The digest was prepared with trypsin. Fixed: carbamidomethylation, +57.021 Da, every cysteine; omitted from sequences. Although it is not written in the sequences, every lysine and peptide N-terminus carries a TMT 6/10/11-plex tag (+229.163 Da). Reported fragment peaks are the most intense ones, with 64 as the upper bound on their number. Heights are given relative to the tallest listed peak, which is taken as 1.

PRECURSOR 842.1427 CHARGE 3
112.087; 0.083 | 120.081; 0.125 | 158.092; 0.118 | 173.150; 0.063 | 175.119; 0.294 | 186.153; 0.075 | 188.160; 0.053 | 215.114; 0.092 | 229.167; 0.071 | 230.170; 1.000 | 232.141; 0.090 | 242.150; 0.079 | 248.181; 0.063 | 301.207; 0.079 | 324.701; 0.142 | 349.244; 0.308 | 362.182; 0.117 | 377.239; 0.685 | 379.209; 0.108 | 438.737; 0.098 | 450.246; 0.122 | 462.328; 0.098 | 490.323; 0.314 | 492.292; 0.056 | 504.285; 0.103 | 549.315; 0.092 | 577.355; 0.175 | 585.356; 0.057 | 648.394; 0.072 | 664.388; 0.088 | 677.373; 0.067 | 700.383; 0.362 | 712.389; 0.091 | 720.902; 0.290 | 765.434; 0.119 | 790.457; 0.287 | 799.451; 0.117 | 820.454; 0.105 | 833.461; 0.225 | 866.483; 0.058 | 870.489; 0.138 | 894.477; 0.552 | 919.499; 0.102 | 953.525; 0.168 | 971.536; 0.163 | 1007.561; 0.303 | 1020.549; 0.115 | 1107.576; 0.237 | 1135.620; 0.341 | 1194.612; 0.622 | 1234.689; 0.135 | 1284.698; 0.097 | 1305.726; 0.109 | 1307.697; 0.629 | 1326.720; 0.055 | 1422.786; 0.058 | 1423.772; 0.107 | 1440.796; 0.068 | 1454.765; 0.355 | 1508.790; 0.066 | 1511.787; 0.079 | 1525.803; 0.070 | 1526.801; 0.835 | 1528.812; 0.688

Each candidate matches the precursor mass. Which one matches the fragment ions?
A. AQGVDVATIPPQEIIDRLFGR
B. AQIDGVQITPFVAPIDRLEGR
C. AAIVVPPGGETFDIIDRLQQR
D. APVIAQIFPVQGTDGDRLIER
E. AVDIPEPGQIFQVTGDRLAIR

The answer is A.

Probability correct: 99%
What each peak is: 112.087 -> immonium R-NH3, 120.081 -> immonium F, 158.092 -> y1-NH3, 175.119 -> y1, 215.114 -> y2-NH3, 230.170 -> whole tag, 232.141 -> y2, 301.207 -> b1, 324.701 -> y5^2, 362.182 -> y3-NH3, 379.209 -> y3, 492.292 -> y4, 585.356 -> b4, 648.394 -> y5, 700.383 -> b5, 712.389 -> y12-NH3^2, 720.902 -> y12^2, 799.451 -> b6, 870.489 -> b7, 953.525 -> b8-H2O, 971.536 -> b8, 1326.720 -> y11-NH3, 1422.786 -> y12-H2O, 1423.772 -> y12-NH3, 1440.796 -> y12